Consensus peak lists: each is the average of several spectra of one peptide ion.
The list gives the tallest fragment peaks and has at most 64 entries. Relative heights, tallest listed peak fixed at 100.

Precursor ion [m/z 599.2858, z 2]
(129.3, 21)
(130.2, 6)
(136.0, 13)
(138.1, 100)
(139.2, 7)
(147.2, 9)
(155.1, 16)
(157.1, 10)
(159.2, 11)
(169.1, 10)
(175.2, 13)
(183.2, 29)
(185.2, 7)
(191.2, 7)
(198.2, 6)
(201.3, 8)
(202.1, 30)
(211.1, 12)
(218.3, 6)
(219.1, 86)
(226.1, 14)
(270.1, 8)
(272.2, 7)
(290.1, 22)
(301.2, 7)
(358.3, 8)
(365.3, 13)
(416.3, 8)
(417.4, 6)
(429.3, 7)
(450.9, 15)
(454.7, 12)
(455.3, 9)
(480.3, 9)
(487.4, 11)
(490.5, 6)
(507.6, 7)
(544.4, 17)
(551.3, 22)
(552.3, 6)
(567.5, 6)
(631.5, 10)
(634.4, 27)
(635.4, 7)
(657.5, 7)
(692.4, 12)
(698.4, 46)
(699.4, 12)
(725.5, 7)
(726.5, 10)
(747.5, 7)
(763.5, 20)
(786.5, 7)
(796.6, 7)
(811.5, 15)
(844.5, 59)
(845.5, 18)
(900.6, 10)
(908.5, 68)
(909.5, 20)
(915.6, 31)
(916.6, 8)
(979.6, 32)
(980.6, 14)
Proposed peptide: AM[Oxidation]APIFADM[Oxidation]AK
ID confidence: very high, 99%
Elemental formula: C52H84N12O16S2
Bond coverage: 9 of 10
Marked peaks:
(129.3, 21) [?]
(130.2, 6) [?]
(136.0, 13) [?]
(138.1, 100) [?]
(139.2, 7) [?]
(147.2, 9) [y(1)+]
(155.1, 16) [?]
(157.1, 10) [?]
(159.2, 11) [?]
(169.1, 10) [?]
(175.2, 13) [?]
(183.2, 29) [?]
(185.2, 7) [?]
(191.2, 7) [a(2)+]
(198.2, 6) [?]
(201.3, 8) [?]
(202.1, 30) [?]
(211.1, 12) [?]
(218.3, 6) [y(2)+]
(219.1, 86) [b(2)+]
(226.1, 14) [?]
(270.1, 8) [?]
(272.2, 7) [b(3)-H2O+]
(290.1, 22) [b(3)+]
(301.2, 7) [?]
(358.3, 8) [?]
(365.3, 13) [y(3)+]
(416.3, 8) [?]
(417.4, 6) [?]
(429.3, 7) [?]
(450.9, 15) [?]
(454.7, 12) [?]
(455.3, 9) [?]
(480.3, 9) [y(4)+]
(487.4, 11) [?]
(490.5, 6) [y(9)++]
(507.6, 7) [?]
(544.4, 17) [?]
(551.3, 22) [y(5)+]
(552.3, 6) [y(5)+ isotope]
(567.5, 6) [?]
(631.5, 10) [?]
(634.4, 27) [?]
(635.4, 7) [?]
(657.5, 7) [?]
(692.4, 12) [?]
(698.4, 46) [y(6)+]
(699.4, 12) [y(6)+ isotope]
(725.5, 7) [?]
(726.5, 10) [?]
(747.5, 7) [?]
(763.5, 20) [?]
(786.5, 7) [?]
(796.6, 7) [?]
(811.5, 15) [y(7)+]
(844.5, 59) [?]
(845.5, 18) [?]
(900.6, 10) [?]
(908.5, 68) [y(8)+]
(909.5, 20) [y(8)+ isotope]
(915.6, 31) [?]
(916.6, 8) [?]
(979.6, 32) [y(9)+]
(980.6, 14) [?]

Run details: This one is from Zea mays. Fragmentation mode: HCD. Fragment masses are of low resolution, good to about 0.5 m/z.